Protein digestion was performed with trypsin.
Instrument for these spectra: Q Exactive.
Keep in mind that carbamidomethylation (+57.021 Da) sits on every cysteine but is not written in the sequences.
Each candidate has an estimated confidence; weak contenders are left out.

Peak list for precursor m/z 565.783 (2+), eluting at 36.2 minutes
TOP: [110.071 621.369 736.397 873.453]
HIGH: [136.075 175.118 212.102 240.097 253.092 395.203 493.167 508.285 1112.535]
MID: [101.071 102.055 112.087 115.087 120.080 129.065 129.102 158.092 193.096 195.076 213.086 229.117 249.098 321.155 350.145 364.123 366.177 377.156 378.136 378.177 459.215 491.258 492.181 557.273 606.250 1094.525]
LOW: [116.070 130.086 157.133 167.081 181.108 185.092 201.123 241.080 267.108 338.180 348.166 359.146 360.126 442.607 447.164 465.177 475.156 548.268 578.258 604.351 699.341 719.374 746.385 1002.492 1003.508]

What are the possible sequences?
QEHDLLGYR
Probability correct: 0.99

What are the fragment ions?
175.118 y1
338.180 y2
395.203 y3
508.285 y4
621.369 y5
736.397 y6
873.453 y7
1002.492 y8
158.092 y1-17
321.155 y2-17
378.177 y3-17
491.258 y4-17
719.374 y6-17
240.097 b2-18
241.080 b2-17
377.156 b3-18
378.136 b3-17
492.181 b4-18
493.167 b4-17
606.250 b5-17
101.071 a1
557.273 precursor-17(2+)
201.123 int(DL-28)
229.117 int(DL)
249.098 int(EH-18)
253.092 int(HD)
267.108 int(EH)
366.177 int(HDL)
102.055 imm E
110.071 imm H
112.087 imm R-17
136.075 imm Y

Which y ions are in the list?
y1, y2, y3, y4, y5, y6, y7 and y8.